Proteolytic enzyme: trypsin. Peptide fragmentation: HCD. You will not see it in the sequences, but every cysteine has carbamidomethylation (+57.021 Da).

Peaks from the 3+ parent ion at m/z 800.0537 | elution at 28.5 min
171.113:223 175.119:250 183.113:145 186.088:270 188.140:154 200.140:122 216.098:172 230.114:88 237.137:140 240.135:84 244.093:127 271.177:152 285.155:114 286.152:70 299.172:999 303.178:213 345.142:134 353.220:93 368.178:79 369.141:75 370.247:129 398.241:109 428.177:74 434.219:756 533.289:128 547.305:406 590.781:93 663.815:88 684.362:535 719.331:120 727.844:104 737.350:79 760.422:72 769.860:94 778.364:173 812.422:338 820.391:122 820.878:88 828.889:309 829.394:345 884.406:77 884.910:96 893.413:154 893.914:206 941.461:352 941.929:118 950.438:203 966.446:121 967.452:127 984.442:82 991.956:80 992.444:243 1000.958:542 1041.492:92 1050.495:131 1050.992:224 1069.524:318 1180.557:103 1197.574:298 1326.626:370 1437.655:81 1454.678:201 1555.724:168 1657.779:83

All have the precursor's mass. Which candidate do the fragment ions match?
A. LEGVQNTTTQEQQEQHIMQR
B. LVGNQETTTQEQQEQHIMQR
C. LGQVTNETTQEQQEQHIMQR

Which one? C, LGQVTNETTQEQQEQHIMQR. Per candidate, the matched b and y ions number 16 for A, 16 for B and 23 for C.

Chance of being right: 0.99
Peak assignments: 171.11 = b2 | 175.12 = y1 | 186.09 = internal-GQ | 216.10 = internal-TN | 230.11 = internal-TQ | 244.09 = internal-NE | 271.18 = a3 | 285.16 = internal-GQV | 286.15 = y2-NH3 | 299.17 = b3 | 303.18 = y2 | 345.14 = internal-TNE | 370.25 = a4 | 398.24 = b4 | 434.22 = y3 | 547.31 = y4 | 590.78 = y9-NH3^2 | 663.82 = y10^2 | 684.36 = y5 | 719.33 = y11-NH3^2 | 727.84 = y11^2 | 769.86 = y12-NH3^2 | 778.36 = y12^2 | 812.42 = y6 | 828.89 = y13^2 | 829.39 = y13^2 13C | 884.41 = y14-H2O^2 | 884.91 = y14-NH3^2 | 893.41 = y14^2 | 893.91 = y14^2 13C | 941.46 = y7 | 941.93 = y15-NH3^2 | 950.44 = y15^2 | 991.96 = y16-H2O^2 | 992.44 = y16-NH3^2 | 1000.96 = y16^2 | 1041.49 = y17-H2O^2 | 1050.50 = y17^2 | 1050.99 = y17^2 13C | 1069.52 = y8 | 1180.56 = y9-NH3 | 1197.57 = y9 | 1326.63 = y10 | 1437.66 = y11-NH3 | 1454.68 = y11 | 1555.72 = y12